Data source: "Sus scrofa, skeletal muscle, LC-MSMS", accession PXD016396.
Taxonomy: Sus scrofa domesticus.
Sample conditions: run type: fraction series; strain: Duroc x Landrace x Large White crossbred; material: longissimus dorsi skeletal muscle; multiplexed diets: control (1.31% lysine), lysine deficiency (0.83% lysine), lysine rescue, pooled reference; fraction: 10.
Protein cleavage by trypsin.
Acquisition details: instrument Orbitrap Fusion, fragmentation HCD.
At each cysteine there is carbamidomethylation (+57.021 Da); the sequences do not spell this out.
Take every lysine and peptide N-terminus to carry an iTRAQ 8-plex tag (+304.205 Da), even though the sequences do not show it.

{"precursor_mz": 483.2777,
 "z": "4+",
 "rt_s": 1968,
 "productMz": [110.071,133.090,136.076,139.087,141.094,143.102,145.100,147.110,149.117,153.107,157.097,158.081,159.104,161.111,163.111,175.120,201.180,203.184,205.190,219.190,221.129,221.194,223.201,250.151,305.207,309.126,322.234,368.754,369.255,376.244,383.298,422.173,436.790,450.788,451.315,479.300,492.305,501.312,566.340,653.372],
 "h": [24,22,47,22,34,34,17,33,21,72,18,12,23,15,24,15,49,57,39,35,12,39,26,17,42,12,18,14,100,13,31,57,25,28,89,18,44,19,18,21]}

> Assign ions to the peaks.
y1 +K at 451.315, y2 +D at 566.340, y3 +S at 653.372, b1²⁺ +K at 369.255, b2²⁺ +Y at 450.788, b3²⁺ +T at 501.312, b3-H2O²⁺ at 492.305, imm Y at 136.076, tag ion at 305.207

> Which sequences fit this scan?
- KYTFESDK, 0.99

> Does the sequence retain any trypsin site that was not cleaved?
The number of missed sites is 1: after K1.

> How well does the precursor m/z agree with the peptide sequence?
The error is -8.2 ppm relative to the theoretical m/z of 483.2817.

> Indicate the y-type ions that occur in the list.
y1, y2 and y3.

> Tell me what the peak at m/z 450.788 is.
The ion b2²⁺ gives the peak at m/z 450.788; it corresponds to the first 2 residues (KY), charge 2+.